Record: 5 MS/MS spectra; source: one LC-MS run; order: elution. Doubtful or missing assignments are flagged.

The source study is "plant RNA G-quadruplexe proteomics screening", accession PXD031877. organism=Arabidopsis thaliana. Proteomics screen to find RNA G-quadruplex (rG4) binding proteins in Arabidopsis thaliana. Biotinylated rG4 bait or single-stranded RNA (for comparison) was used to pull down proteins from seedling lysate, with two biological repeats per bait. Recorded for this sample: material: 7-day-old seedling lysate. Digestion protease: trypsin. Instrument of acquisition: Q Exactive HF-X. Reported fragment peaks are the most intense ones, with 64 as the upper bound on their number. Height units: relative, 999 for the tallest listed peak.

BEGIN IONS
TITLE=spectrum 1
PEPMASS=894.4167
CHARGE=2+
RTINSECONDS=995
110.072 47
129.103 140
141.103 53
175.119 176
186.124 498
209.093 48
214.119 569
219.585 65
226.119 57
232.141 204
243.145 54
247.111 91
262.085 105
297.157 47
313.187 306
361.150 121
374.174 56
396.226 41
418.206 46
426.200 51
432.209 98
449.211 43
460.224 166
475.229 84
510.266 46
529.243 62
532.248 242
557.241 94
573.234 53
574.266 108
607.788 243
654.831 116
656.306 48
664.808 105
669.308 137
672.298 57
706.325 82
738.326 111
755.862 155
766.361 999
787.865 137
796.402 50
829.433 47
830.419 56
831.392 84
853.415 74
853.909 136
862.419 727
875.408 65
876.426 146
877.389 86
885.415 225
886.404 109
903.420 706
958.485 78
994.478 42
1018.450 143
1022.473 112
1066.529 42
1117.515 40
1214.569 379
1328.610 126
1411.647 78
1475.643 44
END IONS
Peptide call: [Carbamidomethyl]-GVVM[Oxidation]NPVDHPHGGGEGR
Confidence in the match: 0.70
Next best: anything else 0.30
Peak annotations: 766.361 -> y8+; 862.419 -> precursor-CH4SO++; 903.420 -> y9+; 214.119 -> b2+; 186.124 -> a2+; 1214.569 -> y12+; 313.187 -> b3+; 607.788 -> y12++; 532.248 -> y6+; 885.415 -> b8+; 232.141 -> y2+; 175.119 -> y1+; 460.224 -> b4+; 755.862 -> y15-CH4SO++; 1018.450 -> y10+; 787.865 -> y15++; 669.308 -> y7+; 1328.610 -> y13+; 1022.473 -> b9+; 738.326 -> y14++; 574.266 -> b5+; 262.085 -> internal-M[Oxidation]N; 664.808 -> y13++; 557.241 -> b5-NH3+; 247.111 -> internal-VM[Oxidation]; 475.229 -> y5+; 706.325 -> y14-CH4SO++; 1411.647 -> y14-CH4SO+; 426.200 -> internal-NPVD; 110.072 -> immonium H; 510.266 -> b5-CH4SO+; 418.206 -> y4+; 1475.643 -> y14+; 994.478 -> a9+; 396.226 -> b4-CH4SO+; 1117.515 -> y11+

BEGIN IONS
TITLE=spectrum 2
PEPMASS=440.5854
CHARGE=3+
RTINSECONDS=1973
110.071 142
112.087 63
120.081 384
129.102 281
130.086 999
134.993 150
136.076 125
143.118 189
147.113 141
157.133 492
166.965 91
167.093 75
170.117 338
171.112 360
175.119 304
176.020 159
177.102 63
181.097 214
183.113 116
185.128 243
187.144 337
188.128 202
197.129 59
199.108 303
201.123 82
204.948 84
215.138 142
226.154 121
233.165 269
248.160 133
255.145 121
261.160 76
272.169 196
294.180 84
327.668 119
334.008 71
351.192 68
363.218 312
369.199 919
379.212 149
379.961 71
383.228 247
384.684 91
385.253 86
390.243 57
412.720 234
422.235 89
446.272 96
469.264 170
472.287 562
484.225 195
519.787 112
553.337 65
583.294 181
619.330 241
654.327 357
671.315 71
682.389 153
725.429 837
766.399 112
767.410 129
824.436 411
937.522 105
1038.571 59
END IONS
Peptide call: LAPTIGIAVDH[Carbamidomethyl]R
Confidence in the match: 0.90
Theoretical neutral mass: 1318.7357 Da | Precursor mass error: -1.0 ppm | Share of listed intensity explained: 35%
Peak annotations: 369.199 -> y2+; 157.133 -> a2+; 824.436 -> y7+; 654.327 -> y5+; 175.119 -> y1+; 383.228 -> b4+; 185.128 -> b2+; 412.720 -> y7++; 484.225 -> y3+; 583.294 -> y4+; 469.264 -> y8++; 379.212 -> y10+++; 110.071 -> immonium H; 767.410 -> y6+; 327.668 -> y5++; 519.787 -> y9++; 937.522 -> y8+; 553.337 -> b6+; 112.087 -> immonium R-NH3; 1038.571 -> y9+

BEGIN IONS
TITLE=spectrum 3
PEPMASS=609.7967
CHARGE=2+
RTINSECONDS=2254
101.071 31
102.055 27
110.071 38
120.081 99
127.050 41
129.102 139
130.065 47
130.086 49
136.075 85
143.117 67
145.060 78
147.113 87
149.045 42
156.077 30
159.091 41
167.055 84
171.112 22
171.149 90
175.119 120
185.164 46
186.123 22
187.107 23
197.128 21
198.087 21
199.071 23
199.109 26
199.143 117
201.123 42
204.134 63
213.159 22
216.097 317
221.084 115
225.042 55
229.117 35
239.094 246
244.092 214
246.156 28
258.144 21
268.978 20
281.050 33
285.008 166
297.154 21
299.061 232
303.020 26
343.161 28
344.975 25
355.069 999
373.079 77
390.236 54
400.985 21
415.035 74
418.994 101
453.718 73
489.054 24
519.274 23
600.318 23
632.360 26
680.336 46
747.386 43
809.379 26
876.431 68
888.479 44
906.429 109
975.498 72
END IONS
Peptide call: [Carbamidomethyl]-DAVEDLESVGK
Confidence in the match: 0.60
Next best: D[Carbamidomethyl]AVEDLESVGK 0.10; anything else 0.30
Peak annotations for the first candidate: 216.097 -> a2+; 244.092 -> b2+; 129.102 -> y1-H2O+; 147.113 -> y1+; 145.060 -> a1+; 975.498 -> y9+; 876.431 -> y8+; 204.134 -> y2+; 390.236 -> y4+; 130.086 -> y1-NH3+; 747.386 -> y7+; 343.161 -> b3+; 102.055 -> immonium E; 632.360 -> y6+; 519.274 -> y5+; 187.107 -> y2-NH3+; 186.123 -> y2-H2O+

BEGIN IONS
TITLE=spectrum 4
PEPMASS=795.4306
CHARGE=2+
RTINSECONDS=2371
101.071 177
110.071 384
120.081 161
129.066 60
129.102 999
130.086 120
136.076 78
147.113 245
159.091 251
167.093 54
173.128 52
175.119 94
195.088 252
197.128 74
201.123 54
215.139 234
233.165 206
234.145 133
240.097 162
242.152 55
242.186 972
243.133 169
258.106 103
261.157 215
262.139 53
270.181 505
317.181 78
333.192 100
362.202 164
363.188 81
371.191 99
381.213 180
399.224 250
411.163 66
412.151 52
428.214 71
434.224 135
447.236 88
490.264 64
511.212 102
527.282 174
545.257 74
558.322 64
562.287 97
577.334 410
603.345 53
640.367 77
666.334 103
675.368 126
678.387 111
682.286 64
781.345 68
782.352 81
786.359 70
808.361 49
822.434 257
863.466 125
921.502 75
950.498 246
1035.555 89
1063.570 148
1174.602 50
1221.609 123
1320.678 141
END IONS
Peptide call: [Carbamidomethyl]-VLEQLSGQTPVFSK
Confidence in the match: 0.70
Next best: anything else 0.30
Peak annotations: 129.102 -> a1+; 242.186 -> a2+; 270.181 -> b2+; 577.334 -> y5+; 399.224 -> b3+; 950.498 -> y9+; 147.113 -> y1+; 215.139 -> internal-LE-CO; 381.213 -> y3+; 101.071 -> immonium Q; 527.282 -> b4+; 243.133 -> internal-LE; 120.081 -> immonium F; 1063.570 -> y10+; 1320.678 -> y12+; 234.145 -> y2+; 863.466 -> y8+; 130.086 -> y1-NH3+; 678.387 -> y6+; 371.191 -> internal-LEQ; 640.367 -> b5+; 197.128 -> internal-PV; 242.152 -> internal-QL; 201.123 -> internal-LS; 173.128 -> internal-LS-CO; 1174.602 -> y11-NH3+

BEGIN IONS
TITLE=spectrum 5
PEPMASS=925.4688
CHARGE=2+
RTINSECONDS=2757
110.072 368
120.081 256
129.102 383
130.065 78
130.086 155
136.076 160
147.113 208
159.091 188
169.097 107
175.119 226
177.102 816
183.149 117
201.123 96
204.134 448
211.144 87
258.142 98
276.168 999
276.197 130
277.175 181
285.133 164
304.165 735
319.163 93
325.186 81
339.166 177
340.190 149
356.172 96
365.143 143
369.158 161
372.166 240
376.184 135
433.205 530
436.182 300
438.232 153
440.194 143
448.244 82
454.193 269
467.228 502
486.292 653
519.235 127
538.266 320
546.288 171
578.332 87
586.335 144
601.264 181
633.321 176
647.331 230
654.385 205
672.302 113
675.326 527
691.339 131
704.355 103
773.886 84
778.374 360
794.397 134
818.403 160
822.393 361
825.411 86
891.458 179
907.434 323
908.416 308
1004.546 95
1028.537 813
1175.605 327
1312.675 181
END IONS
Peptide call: [Carbamidomethyl]-FVYAHFPINASIGGDGK
Confidence in the match: 0.75
Next best: anything else 0.25
Peak annotations: 276.168 -> a2+; 177.102 -> a1+; 1028.537 -> y11+; 304.165 -> b2+; 433.205 -> y5+; 675.326 -> b5+; 467.228 -> b3+; 204.134 -> y2+; 129.102 -> y1-H2O+; 110.072 -> immonium H; 822.393 -> b6+; 1175.605 -> y12+; 538.266 -> b4+; 120.081 -> immonium F; 372.166 -> internal-YAH; 647.331 -> a5+; 147.113 -> y1+; 1312.675 -> y13+; 633.321 -> y7+; 546.288 -> y6+; 285.133 -> internal-HF; 136.076 -> immonium Y; 818.403 -> y9+; 130.086 -> y1-NH3+; 376.184 -> y4+; 794.397 -> a6+; 519.235 -> internal-YAHF; 183.149 -> internal-PI-CO; 704.355 -> y8+; 201.123 -> internal-SI; 356.172 -> internal-AHF; 319.163 -> y3+; 211.144 -> internal-PI; 773.886 -> y15++; 325.186 -> internal-PIN